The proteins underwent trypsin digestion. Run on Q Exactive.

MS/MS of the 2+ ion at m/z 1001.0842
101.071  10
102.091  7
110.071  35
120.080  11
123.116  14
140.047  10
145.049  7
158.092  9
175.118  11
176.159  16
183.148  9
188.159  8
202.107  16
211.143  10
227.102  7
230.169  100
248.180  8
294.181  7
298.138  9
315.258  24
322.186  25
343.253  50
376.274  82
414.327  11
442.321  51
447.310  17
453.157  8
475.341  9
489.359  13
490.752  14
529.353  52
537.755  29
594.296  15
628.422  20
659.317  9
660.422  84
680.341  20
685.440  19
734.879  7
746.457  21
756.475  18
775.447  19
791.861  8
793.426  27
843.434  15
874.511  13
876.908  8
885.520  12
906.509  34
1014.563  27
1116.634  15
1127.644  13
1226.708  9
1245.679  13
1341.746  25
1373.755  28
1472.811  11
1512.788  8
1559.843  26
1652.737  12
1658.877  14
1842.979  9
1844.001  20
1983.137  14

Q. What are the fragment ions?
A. [(376.27, "y1 +K[TMT6plex]"), (489.36, "y2 +L"), (660.42, "y4 +GN"), (775.45, "y5 +D"), (874.51, "y6 +V"), (1116.63, "y8 +EI"), (1245.68, "y9 +E"), (1373.76, "y11 +GA"), (1472.81, "y12 +V"), (1559.84, "y13 +S"), (343.25, "b1 +[TMT6plex]-L"), (442.32, "b2 +V"), (529.35, "b3 +S"), (628.42, "b4 +V"), (685.44, "b5 +G"), (756.48, "b6 +A"), (885.52, "b7 +E"), (1014.56, "b8 +E"), (1127.64, "b9 +I"), (1226.71, "b10 +V"), (1341.75, "b11 +D"), (1512.79, "b13 +GN"), (315.26, "a1"), (414.33, "a2"), (230.17, "whole tag")]

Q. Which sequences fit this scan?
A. [TMT6plex]-LVSVGAEEIVDGNLK[TMT6plex] (confidence 0.99)

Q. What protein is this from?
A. Alpha actinin (NEMVEDRAFT_v1g206855, A7S4X0), residues 103 to 117.